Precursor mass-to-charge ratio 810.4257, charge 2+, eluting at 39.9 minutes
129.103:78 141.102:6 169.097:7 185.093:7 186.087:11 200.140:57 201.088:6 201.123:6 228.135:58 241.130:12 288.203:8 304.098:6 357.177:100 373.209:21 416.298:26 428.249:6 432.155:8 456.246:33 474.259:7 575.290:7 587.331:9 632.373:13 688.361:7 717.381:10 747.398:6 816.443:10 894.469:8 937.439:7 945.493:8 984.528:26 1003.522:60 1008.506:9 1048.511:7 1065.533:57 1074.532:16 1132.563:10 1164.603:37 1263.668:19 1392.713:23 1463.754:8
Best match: (cam)-VAEVVGNFDTDLRK
Confidence: 85%
Modifications: carbamidomethylation on the N-terminus; Intensity explained: 67%; Cleavages seen: 10 of 13; Measured neutral mass: 1618.837 Da
Assigned peaks: 416.298 -> y3, 632.373 -> y5, 747.398 -> y6, 894.469 -> y7, 1008.506 -> y8, 1065.533 -> y9, 1164.603 -> y10, 1263.668 -> y11, 1392.713 -> y12, 1463.754 -> y13, 228.135 -> b2, 357.177 -> b3, 456.246 -> b4, 1048.511 -> y9-NH3, 129.103 -> a1, 200.140 -> a2, 428.249 -> a4, 201.088 -> AE internal

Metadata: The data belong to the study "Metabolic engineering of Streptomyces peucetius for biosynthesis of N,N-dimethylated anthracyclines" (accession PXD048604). Sample origin: Streptomyces peucetius subsp. caesius. The enzyme used for digestion was trypsin. Mass spectrometer Q Exactive HF, fragmentation HCD.